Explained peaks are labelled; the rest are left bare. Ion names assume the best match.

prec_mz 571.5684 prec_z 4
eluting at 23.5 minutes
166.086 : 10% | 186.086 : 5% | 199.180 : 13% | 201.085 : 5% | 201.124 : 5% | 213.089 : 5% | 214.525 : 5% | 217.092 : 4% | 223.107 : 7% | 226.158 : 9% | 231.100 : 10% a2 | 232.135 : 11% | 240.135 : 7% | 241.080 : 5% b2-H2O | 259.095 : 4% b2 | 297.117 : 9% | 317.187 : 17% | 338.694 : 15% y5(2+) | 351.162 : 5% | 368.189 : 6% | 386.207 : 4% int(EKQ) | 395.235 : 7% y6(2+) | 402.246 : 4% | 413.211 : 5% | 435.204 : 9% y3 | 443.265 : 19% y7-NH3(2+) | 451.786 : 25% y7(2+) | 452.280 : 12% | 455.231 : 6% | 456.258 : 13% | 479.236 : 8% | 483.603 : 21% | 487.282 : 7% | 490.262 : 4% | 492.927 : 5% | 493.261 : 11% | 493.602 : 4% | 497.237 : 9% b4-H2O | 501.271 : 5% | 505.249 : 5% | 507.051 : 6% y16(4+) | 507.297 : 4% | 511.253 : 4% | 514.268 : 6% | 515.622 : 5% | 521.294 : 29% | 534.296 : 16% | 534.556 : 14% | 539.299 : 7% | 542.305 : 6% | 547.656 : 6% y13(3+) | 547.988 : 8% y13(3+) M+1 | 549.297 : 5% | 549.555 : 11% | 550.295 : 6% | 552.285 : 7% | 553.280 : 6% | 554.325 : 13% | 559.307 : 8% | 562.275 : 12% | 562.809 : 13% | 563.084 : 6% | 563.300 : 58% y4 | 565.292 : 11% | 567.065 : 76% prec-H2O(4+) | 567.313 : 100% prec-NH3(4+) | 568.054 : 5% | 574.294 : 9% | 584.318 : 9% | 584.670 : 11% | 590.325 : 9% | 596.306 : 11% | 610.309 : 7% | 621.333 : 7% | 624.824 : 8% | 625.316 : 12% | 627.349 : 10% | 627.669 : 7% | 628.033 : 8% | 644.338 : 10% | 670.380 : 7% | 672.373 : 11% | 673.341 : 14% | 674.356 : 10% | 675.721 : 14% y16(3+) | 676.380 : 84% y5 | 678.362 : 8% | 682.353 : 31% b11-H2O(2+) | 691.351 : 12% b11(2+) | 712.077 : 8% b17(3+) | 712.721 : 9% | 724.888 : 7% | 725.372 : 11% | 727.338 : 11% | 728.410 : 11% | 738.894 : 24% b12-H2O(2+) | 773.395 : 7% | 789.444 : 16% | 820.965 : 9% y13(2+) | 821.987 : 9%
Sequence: EEKQQPLREKDIIIKREM
Certainty: good, 90%
Alternatives: n/a
Modifications: none
Molecular formula: C98H171N29O31S
Calculated monoisotopic mass: 2282.2417 Da
Share of listed intensity explained: 44%
Backbone bonds with an ion: 8 of 17
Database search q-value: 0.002
Protein match: Protein diaphanous homolog 1 (DIAPH1, O60610)
Taxon: Homo sapiens
Neutral mass: 2282.244 Da

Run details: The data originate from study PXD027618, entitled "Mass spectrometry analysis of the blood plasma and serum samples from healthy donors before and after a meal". Organism: Homo sapiens. Serum mixed with guanidine hydrochloride; peptides separated from proteins by 10 kDa ultrafiltration; desalted on C18 SPE; nano-LC-MS/MS on Q Exactive HF, label-free. Recorded for this sample: material: blood serum; clinical group: healthy; extract: endogenous peptides (below 10 kDa ultrafiltrate, C18 desalted). The samples were not digested with a protease. What were the spectra measured on? Q Exactive HF.